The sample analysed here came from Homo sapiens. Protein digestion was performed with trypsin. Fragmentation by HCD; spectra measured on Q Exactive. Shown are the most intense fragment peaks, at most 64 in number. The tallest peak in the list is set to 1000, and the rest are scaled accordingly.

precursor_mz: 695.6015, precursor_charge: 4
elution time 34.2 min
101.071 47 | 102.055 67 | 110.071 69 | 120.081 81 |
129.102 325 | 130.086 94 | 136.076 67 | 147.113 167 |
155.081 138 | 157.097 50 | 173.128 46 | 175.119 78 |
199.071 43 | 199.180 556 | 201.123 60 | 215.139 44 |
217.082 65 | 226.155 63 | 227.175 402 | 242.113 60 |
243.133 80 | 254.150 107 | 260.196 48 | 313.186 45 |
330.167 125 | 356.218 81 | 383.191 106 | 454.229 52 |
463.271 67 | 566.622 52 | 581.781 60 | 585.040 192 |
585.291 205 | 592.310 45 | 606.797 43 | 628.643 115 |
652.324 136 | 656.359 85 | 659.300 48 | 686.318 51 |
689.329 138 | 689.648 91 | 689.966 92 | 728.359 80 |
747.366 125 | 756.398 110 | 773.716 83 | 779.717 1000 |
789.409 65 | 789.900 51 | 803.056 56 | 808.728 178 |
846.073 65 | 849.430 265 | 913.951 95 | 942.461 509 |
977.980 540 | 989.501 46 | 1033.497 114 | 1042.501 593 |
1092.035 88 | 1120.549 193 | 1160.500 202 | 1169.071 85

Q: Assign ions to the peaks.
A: 175.12 -> y1 +R, 463.27 -> y9^2+, 592.31 -> y11^2+ +EE, 656.36 -> y12^2+ +K, 756.40 -> y14^2+ +AE, 849.43 -> y16^2+ +GE, 566.62 -> y16^3+, 913.95 -> y17^2+ +E, 942.46 -> y18^2+ +G, 628.64 -> y18^3+, 977.98 -> y19^2+ +A, 652.32 -> y19^3+, 1042.50 -> y20^2+ +E, 1092.04 -> y21^2+ +V, 728.36 -> y21^3+, 1120.55 -> y22^2+ +G, 747.37 -> y22^3+, 1169.07 -> y23^2+ +P, 779.72 -> y23^3+, 808.73 -> y24^3+ +S, 606.80 -> y24^4+, 227.18 -> b2 +LL, 356.22 -> b3 +E, 1033.50 -> y20-H2O^2+, 199.18 -> a2, 129.10 -> int GV-CO, 155.08 -> int PG, 157.10 -> int GV, 199.07 -> int ES-H2O, 215.14 -> int LE-CO, 217.08 -> int ES, 242.11 -> int SPG, 243.13 -> int LE, 254.15 -> int PGV, 330.17 -> int LES, 383.19 -> int PGVE, 454.23 -> int PGVEA, 101.07 -> immonium Q, 102.06 -> immonium E

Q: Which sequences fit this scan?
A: LLESPGVEAGEGEAEKEEAGAQGRPLR, very strong, 99%